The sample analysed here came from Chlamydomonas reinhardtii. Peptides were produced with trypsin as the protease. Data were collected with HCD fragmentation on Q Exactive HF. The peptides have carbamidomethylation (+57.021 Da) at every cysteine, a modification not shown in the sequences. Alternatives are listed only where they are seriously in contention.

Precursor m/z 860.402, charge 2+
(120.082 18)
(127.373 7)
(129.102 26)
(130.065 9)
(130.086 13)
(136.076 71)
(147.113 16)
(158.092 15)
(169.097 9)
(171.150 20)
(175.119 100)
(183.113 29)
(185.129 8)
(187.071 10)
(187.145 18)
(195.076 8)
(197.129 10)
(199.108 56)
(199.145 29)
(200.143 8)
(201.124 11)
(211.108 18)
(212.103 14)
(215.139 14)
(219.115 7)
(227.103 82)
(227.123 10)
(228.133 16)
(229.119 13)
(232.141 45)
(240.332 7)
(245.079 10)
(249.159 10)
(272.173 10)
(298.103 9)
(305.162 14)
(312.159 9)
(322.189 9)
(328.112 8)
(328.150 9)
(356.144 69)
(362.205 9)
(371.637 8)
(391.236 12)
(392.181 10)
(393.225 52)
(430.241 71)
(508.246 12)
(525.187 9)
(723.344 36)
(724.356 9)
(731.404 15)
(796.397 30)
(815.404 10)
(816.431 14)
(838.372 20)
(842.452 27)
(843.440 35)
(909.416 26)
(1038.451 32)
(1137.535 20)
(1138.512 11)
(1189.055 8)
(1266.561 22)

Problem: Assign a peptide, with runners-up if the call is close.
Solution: {"LNPEEVEADTNDAFR": "secure"}

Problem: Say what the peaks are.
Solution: y(1) at 175.119; internal-PEE at 356.144; y(3) at 393.225; y(6) at 723.344; y(9) at 1038.451; y(8) at 909.416; y(11) at 1266.561; y(7) at 838.372; y(10) at 1137.535; b(2)-NH3 at 211.108; F immonium at 120.082; b(2) at 228.133; y(1)-NH3 at 158.092; y(2)-NH3 at 305.162; y(4) at 508.246; y(2) at 322.189

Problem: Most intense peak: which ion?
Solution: Ion: y(1). m/z: 175.119. Corresponds to the last residue (R), charge 1+.